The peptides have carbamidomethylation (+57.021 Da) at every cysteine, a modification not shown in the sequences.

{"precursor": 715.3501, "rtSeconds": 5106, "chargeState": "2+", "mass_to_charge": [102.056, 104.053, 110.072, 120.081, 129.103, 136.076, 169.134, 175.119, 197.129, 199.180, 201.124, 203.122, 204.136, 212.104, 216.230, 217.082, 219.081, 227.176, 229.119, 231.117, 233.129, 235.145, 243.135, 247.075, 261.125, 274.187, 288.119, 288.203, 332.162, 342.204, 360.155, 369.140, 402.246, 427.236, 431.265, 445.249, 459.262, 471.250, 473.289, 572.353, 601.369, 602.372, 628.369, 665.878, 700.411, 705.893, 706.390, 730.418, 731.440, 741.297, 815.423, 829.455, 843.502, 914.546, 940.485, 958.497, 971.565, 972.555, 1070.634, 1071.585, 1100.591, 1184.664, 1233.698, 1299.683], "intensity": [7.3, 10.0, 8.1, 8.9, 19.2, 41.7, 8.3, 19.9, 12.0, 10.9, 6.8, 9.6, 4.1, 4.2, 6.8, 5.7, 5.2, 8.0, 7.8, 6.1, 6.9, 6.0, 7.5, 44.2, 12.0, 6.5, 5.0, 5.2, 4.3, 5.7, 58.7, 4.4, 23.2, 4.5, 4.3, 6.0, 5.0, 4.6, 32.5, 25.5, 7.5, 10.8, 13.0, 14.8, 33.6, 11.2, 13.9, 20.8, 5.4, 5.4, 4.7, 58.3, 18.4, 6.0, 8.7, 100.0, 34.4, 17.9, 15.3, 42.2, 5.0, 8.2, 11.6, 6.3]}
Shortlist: no reliable match
Observed mass: 1428.686 Da

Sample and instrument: The sample was sourced from Mus musculus. The sample: genotype: wild type; health: healthy. For digestion, trypsin was used. The spectra come from Q Exactive HF-X, and fragmentation was by HCD.